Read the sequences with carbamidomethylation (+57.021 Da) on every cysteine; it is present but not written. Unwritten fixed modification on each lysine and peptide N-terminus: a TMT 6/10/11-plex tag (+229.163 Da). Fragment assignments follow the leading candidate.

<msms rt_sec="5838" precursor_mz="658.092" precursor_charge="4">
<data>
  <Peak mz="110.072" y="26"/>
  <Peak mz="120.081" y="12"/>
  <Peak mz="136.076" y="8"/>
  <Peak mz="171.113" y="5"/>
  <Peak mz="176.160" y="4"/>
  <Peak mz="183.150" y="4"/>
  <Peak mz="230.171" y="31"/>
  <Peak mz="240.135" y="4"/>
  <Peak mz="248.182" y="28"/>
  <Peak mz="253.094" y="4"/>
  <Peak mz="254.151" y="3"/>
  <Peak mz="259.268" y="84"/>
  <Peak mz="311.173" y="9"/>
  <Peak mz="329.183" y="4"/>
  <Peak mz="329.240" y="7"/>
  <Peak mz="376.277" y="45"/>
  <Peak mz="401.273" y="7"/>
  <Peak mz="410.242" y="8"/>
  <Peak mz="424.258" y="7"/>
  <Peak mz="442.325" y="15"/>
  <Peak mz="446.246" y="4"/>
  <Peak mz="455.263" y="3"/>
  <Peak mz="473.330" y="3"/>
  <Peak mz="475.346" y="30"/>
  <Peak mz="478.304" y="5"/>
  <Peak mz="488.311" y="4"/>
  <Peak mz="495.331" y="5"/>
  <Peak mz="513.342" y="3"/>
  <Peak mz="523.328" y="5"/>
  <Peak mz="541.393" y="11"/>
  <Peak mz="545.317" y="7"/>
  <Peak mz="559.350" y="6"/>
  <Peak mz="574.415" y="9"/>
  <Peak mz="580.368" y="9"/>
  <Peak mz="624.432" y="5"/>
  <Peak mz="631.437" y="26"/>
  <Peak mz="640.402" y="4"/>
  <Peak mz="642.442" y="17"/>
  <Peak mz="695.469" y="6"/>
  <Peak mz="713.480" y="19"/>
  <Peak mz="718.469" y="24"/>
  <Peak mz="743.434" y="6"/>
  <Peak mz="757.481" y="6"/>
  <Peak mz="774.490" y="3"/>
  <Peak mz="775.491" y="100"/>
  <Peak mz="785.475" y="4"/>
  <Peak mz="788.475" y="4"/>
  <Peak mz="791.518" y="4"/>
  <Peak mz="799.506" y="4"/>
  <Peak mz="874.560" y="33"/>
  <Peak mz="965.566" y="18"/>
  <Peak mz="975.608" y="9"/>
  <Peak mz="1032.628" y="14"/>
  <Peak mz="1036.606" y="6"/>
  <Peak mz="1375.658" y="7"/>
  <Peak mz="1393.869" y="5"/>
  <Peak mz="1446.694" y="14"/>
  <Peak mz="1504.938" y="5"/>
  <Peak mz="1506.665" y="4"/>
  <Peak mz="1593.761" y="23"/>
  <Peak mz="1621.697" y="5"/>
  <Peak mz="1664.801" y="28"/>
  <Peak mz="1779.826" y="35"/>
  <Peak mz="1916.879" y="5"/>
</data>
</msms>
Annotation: 110.072: imm H, 120.081: imm F, 136.076: imm Y, 230.171: cleaved tag, 329.240: b1, 376.277: y1, 442.325: b2, 541.393: b3, 580.368: y3, 624.432: b4-H2O, 642.442: b4, 695.469: b5-H2O, 713.480: b5, 743.434: y4, 965.566: b7, 1036.606: b8, 1375.658: y9, 1446.694: y10, 1593.761: y11, 1664.801: y12, 1779.826: y13, 1916.879: y14
ID: VLVTAHDAFAYFGNEYGFK and a sodium ion in place of a proton (+21.982 Da), position not fixed by the fragments
ID confidence: good
Taxon: Bacillus subtilis; Precursor neutral mass: 2628.339 Da

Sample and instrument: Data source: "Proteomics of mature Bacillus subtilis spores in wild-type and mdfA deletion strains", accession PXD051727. Sample species: Bacillus subtilis PY79. Sample conditions: strain: PY79; material: mature spores; extract: high pH reversed-phase peptide fraction; fraction: 7. Protease: trypsin. Run on Orbitrap Fusion.